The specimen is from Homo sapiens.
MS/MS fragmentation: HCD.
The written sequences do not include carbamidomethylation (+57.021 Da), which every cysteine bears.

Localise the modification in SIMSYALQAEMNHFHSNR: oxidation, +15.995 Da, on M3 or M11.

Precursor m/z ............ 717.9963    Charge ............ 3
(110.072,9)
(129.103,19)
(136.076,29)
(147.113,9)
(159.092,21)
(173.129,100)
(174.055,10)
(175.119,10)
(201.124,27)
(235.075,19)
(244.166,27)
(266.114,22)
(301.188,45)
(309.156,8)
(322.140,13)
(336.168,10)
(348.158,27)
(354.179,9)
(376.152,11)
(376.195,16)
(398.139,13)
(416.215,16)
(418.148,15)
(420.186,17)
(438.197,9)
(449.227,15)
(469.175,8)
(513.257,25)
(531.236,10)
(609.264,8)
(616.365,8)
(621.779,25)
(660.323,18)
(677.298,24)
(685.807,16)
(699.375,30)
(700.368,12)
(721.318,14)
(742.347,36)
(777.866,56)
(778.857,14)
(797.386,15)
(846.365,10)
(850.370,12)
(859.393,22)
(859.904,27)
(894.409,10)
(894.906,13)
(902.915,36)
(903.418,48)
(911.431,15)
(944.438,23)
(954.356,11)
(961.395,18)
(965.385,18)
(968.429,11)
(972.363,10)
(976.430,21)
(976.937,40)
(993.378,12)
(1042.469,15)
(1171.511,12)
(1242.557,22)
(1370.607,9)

Localized to M3: SIM[Oxidation]SYALQAEMNHFHSNR. ion(s): y12++ at 742.347, y13++ at 777.866 and y15++ at 902.915 | fits: M3 | does not fit: M11.

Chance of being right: 0.99
Interpreted peaks:
- imm H, 110.072
- imm Y, 136.076
- a2, 173.129
- y1, 175.119
- b2, 201.124
- M[Oxidation]S internal, 235.075
- SYA internal, 322.140
- b3, 348.158
- y3, 376.195
- M[Oxidation]SY internal, 398.139
- M[Oxidation]SYA internal, 469.175
- y4, 513.257
- y10++, 621.779
- y5, 660.323
- y11-NH3++, 677.298
- y11++, 685.807
- y12++, 742.347
- y13++, 777.866
- y6, 797.386
- y14++, 859.393
- y7-NH3, 894.409
- y15++, 902.915
- y15++ 13C, 903.418
- y7, 911.431
- y16-CH4SO++, 944.438
- y16++, 976.430
- y16++ 13C, 976.937
- y8, 1042.469
- y9, 1171.511
- y10, 1242.557
- y11, 1370.607